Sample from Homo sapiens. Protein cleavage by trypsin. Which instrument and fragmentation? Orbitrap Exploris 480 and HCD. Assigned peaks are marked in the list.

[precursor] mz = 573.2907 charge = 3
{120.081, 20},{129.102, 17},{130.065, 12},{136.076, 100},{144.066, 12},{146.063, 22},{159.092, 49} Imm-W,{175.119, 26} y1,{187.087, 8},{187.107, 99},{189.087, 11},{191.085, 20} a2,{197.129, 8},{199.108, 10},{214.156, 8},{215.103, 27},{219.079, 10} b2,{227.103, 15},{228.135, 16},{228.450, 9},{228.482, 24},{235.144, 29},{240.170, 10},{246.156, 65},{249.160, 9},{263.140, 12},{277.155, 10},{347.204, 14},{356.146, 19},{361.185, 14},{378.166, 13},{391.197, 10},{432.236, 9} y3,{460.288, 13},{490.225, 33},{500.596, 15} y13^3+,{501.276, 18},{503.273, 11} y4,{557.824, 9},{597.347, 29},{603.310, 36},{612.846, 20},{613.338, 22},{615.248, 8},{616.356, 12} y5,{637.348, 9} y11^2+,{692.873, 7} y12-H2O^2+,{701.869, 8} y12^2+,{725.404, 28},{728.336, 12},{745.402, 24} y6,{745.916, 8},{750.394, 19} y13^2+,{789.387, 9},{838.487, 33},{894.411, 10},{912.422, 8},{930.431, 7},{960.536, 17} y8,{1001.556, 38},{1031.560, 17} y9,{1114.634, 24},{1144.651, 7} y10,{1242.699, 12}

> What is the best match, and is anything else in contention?
MSPEELASKELAAWR
Est. probability: 0.99
Apparently also in the isolation window: DVYVQLYLQHLTAR/3 at m/z 573.65, with b2 215.103 | y2 246.156 | y3 347.204 | b3 378.166 | y4 460.288 | y5 597.347 | y6 725.404 | y7 838.487 | y8 1001.556 | y9 1114.634 | y10 1242.699